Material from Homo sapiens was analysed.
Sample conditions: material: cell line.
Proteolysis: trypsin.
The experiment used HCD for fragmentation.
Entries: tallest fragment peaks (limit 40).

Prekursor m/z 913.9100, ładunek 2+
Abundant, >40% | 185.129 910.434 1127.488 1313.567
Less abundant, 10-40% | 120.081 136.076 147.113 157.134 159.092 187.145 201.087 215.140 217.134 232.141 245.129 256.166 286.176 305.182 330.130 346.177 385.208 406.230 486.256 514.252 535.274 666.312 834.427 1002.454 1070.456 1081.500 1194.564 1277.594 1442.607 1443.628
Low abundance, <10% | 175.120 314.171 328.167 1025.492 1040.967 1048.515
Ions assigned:
1127.488  y10
910.434  y8
1313.567  y11
185.129  b2
157.134  a2
1442.607  y12
201.087  internal-AE
256.166  b3
330.130  internal-AEE
1070.456  y9
217.134  internal-PF-CO
406.230  y4
245.129  internal-PF
159.092  Imm-W
514.252  b5
120.081  Imm-F
385.208  b4
535.274  y5
305.182  y3
147.113  y1
486.256  a5
666.312  y6
314.171  internal-LAE
Candidates, best first:
  ALAEEWGC(cam)PFMETSAK (70%)
  ALAQ(deam)EWGC(cam)PFMETSAK (20%)
Observed mass: 1825.805 Da